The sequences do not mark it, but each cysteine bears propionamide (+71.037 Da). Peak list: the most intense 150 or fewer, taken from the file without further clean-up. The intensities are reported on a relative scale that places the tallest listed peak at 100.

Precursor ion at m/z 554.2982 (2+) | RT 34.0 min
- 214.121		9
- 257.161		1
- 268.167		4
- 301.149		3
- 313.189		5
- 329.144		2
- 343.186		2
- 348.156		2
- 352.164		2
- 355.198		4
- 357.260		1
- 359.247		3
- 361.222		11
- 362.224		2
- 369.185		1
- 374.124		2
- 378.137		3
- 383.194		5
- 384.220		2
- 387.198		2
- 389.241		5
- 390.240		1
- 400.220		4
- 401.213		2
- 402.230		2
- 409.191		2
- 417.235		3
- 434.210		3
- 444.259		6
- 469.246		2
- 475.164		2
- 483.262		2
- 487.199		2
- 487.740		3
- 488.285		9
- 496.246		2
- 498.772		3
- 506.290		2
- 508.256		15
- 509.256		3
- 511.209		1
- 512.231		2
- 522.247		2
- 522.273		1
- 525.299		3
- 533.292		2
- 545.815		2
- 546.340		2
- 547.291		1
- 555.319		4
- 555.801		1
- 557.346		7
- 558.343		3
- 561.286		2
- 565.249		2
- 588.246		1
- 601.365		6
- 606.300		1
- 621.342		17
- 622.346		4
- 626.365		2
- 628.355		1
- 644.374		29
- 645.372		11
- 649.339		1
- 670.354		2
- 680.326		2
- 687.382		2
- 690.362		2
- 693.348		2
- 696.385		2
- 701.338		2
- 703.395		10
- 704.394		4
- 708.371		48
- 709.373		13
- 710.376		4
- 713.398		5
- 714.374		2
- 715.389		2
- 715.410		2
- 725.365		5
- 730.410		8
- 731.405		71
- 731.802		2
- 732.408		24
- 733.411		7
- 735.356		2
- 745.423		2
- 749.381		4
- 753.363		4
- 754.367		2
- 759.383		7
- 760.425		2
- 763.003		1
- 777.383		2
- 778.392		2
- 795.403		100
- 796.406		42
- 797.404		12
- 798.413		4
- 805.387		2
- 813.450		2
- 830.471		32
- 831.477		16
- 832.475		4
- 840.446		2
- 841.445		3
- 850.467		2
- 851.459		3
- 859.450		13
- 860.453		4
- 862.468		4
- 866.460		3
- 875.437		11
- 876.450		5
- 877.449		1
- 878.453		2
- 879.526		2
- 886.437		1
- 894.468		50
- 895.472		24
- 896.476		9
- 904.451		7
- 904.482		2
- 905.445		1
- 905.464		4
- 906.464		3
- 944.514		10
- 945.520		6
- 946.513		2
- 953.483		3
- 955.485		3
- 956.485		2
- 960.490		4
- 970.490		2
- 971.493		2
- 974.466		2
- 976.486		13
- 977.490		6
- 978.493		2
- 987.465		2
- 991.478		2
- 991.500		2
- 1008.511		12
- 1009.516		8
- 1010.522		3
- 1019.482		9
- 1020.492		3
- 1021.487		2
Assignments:
- 214.121: b(2)
- 257.161: y(2)-NH3
- 301.149: internal NVS
- 313.189: b(3)
- 361.222: y(3)
- 362.224: y(3) 13C
- 383.194: b(4)-NH3
- 400.220: b(4)
- 444.259: y(4)-CH4SO
- 469.246: b(5)-H2O
- 496.246: y(9)-NH3^2
- 508.256: y(4)
- 509.256: y(4) 13C
- 557.346: y(5)-CH4SO
- 621.342: y(5)
- 622.346: y(5) 13C
- 644.374: y(6)-CH4SO
- 645.372: y(6)-CH4SO 13C
- 690.362: y(6)-H2O
- 708.371: y(6)
- 709.373: y(6) 13C
- 710.376: y(6) 13C2
- 731.405: y(7)-CH4SO
- 732.408: y(7)-CH4SO 13C
- 733.411: y(7)-CH4SO 13C2
- 777.383: y(7)-H2O
- 778.392: y(7)-NH3
- 795.403: y(7)
- 796.406: y(7) 13C
- 797.404: y(7) 13C2
- 798.413: y(7) 13C3
- 830.471: y(8)-CH4SO
- 831.477: y(8)-CH4SO 13C
- 832.475: y(8)-CH4SO 13C2
- 894.468: y(8)
- 895.472: y(8) 13C
- 896.476: y(8) 13C2
- 944.514: y(9)-CH4SO
- 945.520: y(9)-CH4SO 13C
- 991.478: y(9)-NH3
- 1008.511: y(9)
- 1009.516: y(9) 13C
- 1010.522: y(9) 13C2
Ranking: {"VNVSSIM[+15.9949]SVR": "high"}
Formula: C45H82N14O16S
Calculated mass: 1106.5754 Da
Mass error: +5.8 ppm
Intensity explained: 67%
Bonds covered: 7 of 9
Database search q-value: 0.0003
Source protein: Carbonyl reductase [NADPH] 1 (CBR1, P16152)
Residues: 136-145
Measured neutral mass: 1106.582 Da
Peptide ends: one end was not made by the enzyme

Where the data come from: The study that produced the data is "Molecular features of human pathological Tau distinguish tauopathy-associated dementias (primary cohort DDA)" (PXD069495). The analysed material came from Homo sapiens. Conditions of this sample: material: cerebral cortex; clinical group: chronic traumatic encephalopathy; extract: sarkosyl-insoluble fraction. The peptides come from proteins digested with trypsin. The spectra were recorded on timsTOF Pro.